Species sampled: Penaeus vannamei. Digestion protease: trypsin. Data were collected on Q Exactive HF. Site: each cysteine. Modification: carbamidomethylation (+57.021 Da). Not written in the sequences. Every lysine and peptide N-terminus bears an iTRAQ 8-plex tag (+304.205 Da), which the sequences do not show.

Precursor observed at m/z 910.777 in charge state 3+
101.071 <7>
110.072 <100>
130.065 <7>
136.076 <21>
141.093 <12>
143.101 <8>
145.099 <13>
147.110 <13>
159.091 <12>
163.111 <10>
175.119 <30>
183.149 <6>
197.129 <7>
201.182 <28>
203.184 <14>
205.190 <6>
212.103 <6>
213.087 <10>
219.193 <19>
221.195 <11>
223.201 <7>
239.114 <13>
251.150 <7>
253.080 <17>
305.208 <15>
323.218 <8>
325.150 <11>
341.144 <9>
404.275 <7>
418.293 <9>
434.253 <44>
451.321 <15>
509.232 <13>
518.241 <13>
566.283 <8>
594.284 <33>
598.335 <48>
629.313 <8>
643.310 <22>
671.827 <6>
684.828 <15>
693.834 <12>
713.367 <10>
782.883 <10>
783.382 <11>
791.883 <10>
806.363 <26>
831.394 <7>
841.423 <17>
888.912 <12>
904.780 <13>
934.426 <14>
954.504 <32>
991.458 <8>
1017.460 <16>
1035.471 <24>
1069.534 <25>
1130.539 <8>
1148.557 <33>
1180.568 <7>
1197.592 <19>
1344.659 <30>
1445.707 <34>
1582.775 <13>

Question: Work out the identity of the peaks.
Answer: 101.07 -> imm(Q), 110.07 -> imm(H), 136.08 -> imm(Y), 175.12 -> y(1), 213.09 -> PD internal, 239.11 -> HT internal, 251.15 -> LH internal, 341.14 -> PDQ internal, 434.25 -> b(1), 594.28 -> b(2), 598.34 -> y(4), 643.31 -> b(8)^2, 684.83 -> b(9)-H2O^2, 693.83 -> b(9)^2, 713.37 -> y(5), 782.88 -> y(12)-H2O^2, 783.38 -> y(12)-H2O^2 isotope, 791.88 -> y(12)^2, 806.36 -> b(4), 831.39 -> b(11)^2, 841.42 -> y(6), 888.91 -> b(12)^2, 904.78 -> prec-H2O^3, 934.43 -> b(5), 954.50 -> y(7), 1017.46 -> b(6)-H2O, 1035.47 -> b(6), 1069.53 -> y(8), 1130.54 -> b(7)-H2O, 1148.56 -> b(7), 1180.57 -> y(9)-NH3, 1197.59 -> y(9), 1344.66 -> y(10), 1445.71 -> y(11), 1582.78 -> y(12)

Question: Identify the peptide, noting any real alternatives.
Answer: ECPDQTLHTFQDIQDFYLR, very strong

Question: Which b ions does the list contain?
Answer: b1, b2, b4, b5, b6, b7, b8, b9, b11 and b12.

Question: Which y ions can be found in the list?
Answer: y1, y4, y5, y6, y7, y8, y9, y10, y11 and y12.